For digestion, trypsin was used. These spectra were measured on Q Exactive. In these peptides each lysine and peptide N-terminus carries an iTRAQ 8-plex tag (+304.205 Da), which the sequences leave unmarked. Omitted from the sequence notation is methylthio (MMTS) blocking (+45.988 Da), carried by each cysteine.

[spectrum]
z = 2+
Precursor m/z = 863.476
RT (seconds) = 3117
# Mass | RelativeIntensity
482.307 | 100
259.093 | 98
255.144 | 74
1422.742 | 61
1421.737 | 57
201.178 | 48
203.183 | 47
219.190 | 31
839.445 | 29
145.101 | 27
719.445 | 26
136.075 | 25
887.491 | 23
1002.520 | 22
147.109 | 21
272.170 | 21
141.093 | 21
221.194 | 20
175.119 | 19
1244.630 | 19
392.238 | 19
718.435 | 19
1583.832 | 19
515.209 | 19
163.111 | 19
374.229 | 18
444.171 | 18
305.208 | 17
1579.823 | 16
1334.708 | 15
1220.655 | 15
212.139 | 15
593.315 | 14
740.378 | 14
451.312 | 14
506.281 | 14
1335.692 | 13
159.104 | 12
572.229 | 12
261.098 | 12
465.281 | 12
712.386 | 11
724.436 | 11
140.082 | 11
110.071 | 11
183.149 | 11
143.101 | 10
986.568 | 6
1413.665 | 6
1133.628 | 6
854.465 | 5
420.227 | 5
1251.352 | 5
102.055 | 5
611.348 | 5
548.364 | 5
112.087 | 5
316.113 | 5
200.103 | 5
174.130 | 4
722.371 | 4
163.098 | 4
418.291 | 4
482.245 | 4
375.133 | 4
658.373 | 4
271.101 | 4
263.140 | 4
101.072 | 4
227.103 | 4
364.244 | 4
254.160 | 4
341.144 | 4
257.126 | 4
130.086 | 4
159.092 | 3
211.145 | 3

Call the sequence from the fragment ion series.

With m/z 863.476 and charge 2+, the precursor has a neutral mass of 1724.937 Da.

The y series is read from the C-terminus and starts from water plus a proton (19.018):
y1 175.119: +156.101 = R
y2 272.170: +97.051 = P
y4 482.307: +210.137 = possibly L/I + P
y5 611.348: +129.041 = E
y6 724.436: +113.088 = L/I
y7 887.491: +163.055 = Y
y8 986.568: +99.077 = V
y9 1133.628: +147.060 = F
y10 1220.655: +87.027 = S
y11 1334.708: +114.053 = N
The whole peptide (MH+) lies 391.24 above the last y ion, matching S with the terminal +304.21

b fragments, read from the N-terminus, starting with one proton (1.007):
b1 392.238: +391.231 = S with the terminal +304.21
b2 506.281: +114.043 = N
b3 593.315: +87.034 = S
b4 740.378: +147.063 = F
b5 839.445: +99.067 = V
b6 1002.520: +163.075 = Y
b8 1244.630: +242.110 = possibly E + L/I, or N + Q

Sequence with mass gaps: SNSFVYLE[gap 210.137]PR. Mass does not tell L from I, so L stands for either.

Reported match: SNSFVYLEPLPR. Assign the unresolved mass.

210.137 Da is PL, whose residues add up to 210.137.
Total: 1724.940 Da calculated, 1724.937 Da from the precursor.

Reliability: 99%
Interpreted peaks: 102.055 = E immonium | 112.087 = R-NH3 immonium | 136.075 = Y immonium | 175.119 = y1 | 254.160 = y2-H2O | 255.144 = y2-NH3 | 272.170 = y2 | 305.208 = tag ion | 364.244 = a1 | 392.238 = b1 | 465.281 = y4-NH3 | 482.307 = y4 | 506.281 = b2 | 593.315 = b3 | 611.348 = y5 | 712.386 = a4 | 722.371 = b4-H2O | 724.436 = y6 | 740.378 = b4 | 839.445 = b5 | 854.465 = p-H2O(2+) | 887.491 = y7 | 986.568 = y8 | 1002.520 = b6 | 1133.628 = y9 | 1220.655 = y10 | 1244.630 = b8 | 1334.708 = y11